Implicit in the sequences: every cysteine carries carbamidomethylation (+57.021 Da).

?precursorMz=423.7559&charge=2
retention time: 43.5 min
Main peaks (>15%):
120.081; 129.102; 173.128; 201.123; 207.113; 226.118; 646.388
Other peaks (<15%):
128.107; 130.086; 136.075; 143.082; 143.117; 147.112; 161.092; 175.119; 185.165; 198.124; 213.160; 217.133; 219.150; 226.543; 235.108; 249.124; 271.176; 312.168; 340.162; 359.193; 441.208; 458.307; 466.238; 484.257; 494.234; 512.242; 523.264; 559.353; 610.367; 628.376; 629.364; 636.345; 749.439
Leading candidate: SLSTGLIR
Match confidence: 0.98
Elemental formula: C36H67N11O12
Calculated mass: 845.4971 Da
Error: +0.2 ppm
Explained intensity: 47%
Cleavages seen: 4 of 7
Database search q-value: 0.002
Order not fixed by the main ion series: S1-L2, G5-I7
Assigned peaks:
- a2, 173.128
- y1, 175.119
- b2, 201.123
- y2-NH3, 271.176
- internal LSTG, 359.193
- y4, 458.307
- y5, 559.353
- y6-H2O, 628.376
- y6-NH3, 629.364
- y6, 646.388

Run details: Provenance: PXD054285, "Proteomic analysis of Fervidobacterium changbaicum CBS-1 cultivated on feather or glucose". The specimen is from Fervidobacterium changbaicum. Experimental condition: strain: CBS-1; genome: CP026721. For digestion, trypsin was used. Data acquired on Orbitrap Exploris 480.